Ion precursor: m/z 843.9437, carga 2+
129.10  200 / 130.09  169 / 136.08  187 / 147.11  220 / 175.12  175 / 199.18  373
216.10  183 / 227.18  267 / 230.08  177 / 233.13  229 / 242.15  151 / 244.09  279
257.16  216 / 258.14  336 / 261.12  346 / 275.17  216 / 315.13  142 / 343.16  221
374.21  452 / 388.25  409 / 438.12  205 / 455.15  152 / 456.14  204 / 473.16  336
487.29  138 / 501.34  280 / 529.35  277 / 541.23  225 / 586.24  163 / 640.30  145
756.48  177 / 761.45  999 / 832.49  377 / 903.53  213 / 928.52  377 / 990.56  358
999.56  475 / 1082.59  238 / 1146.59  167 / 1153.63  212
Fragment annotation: y_1 = 175.12, a_2 = 199.18, b_2 = 227.18, int. IGA = 242.15, int. AGD = 244.09, int. DQA = 315.13, int. DNI = 343.16, y_5 = 529.35, y_7 = 756.48, y_9 = 928.52, y_10 = 999.56, y_11-CH4SO = 1082.59, y_11 = 1146.59, y_12-CH4SO = 1153.63
Candidate sequences:
  LLDQAM(ox)AGDNIGALLR [90%]
Mods: oxidation on M6
Theoretical neutral mass: 1685.8771 Da
Precursor error: -2.5 ppm
Explained intensity: 33%
Backbone bonds with an ion: 7 of 15
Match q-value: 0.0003
Neutral mass: 1685.873 Da

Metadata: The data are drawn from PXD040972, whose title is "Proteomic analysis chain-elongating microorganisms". Experimental condition: organism: Clostridium kluyveri-dominated enrichment culture; material: cell pellet; medium: mineral medium. The proteins were cleaved with trypsin. Acquisition: HCD on Q Exactive.